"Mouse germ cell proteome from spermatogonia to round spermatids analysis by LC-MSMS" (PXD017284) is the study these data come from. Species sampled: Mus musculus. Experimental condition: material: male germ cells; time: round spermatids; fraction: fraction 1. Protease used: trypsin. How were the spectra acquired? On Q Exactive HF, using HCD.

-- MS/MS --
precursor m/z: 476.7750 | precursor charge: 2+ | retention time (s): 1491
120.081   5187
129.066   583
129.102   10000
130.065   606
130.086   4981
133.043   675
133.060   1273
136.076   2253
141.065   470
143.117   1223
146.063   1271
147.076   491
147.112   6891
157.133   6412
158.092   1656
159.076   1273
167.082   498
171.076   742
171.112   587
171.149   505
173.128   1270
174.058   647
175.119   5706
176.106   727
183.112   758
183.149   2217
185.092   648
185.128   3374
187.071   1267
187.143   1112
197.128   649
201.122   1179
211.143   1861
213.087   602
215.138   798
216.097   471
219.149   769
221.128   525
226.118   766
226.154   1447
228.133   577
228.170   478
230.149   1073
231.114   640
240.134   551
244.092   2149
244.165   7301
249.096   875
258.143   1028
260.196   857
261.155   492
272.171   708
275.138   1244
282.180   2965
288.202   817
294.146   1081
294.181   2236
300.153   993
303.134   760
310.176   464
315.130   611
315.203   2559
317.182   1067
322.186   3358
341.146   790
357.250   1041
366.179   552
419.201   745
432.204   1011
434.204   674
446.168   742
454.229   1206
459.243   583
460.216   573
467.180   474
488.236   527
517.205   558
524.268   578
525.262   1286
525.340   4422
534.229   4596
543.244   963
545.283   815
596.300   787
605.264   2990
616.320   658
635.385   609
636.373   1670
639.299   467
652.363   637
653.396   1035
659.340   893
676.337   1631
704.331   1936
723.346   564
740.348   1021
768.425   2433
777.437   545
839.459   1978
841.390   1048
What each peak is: [(129.102, "y1-H2O"), (130.086, "y1-NH3"), (147.112, "y1"), (157.133, "a2"), (185.128, "b2"), (226.154, "y2-H2O"), (244.165, "y2"), (282.180, "int(PLA)"), (300.153, "b3"), (315.130, "int(ADQ)"), (315.203, "y3"), (341.146, "int(DQP)"), (454.229, "int(DQPL)"), (525.262, "b5"), (525.340, "y5"), (636.373, "y6-NH3"), (653.396, "y6"), (768.425, "y7"), (839.459, "y8")]
Candidate: LADQPLAPK 0.99
Chemical formula: C43H73N11O13
Theoretical neutral mass: 951.5389 Da
Protein match: Ubiquitin-like protein 7 (Ubl7, Q91W67)
Stretches of unproven order: none